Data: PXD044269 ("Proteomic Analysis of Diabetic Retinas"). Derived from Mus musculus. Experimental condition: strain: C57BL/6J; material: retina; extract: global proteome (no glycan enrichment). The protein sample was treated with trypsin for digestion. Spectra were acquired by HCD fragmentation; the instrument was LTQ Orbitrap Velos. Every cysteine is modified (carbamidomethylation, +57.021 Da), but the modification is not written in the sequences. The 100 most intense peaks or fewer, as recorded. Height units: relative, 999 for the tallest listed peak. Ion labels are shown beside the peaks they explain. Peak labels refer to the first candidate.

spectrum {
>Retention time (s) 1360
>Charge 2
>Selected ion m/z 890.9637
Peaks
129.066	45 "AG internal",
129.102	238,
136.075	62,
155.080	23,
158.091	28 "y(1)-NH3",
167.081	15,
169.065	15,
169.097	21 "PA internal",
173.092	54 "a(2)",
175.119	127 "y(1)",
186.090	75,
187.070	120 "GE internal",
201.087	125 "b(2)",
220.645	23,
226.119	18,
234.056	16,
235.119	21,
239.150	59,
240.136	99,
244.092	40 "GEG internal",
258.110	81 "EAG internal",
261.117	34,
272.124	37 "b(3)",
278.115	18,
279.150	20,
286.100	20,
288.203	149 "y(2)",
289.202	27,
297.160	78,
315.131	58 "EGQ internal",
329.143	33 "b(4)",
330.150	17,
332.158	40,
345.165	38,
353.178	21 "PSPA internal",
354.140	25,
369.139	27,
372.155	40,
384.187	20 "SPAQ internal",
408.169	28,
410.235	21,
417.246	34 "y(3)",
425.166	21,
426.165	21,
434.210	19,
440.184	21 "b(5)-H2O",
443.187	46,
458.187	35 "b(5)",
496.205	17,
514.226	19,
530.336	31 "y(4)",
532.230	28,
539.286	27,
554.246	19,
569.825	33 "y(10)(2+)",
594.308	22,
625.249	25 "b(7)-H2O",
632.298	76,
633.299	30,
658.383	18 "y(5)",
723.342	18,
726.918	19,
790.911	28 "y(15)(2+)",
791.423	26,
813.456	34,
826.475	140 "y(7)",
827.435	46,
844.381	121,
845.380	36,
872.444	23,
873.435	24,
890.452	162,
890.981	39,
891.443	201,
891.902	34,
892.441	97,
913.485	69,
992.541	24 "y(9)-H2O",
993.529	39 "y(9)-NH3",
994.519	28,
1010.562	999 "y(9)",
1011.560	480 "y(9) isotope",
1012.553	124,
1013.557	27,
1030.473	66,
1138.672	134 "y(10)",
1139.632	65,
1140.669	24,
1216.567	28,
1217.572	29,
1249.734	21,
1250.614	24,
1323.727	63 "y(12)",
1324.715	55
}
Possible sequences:
  AEAGEGQKPSPAQLELR, probability 99%
Modified residues: none | Mass error: +0.7 ppm | Explained intensity: 52% | Bond coverage: 12 of 16 | Protein: Pyridoxal kinase (Pdxk, Q8K183) | Position in protein: 276-292 | Measured neutral mass: 1779.913 Da | Order not fixed by the main ion series: A1-E2, G6-Q7, P9-S10, P11-A12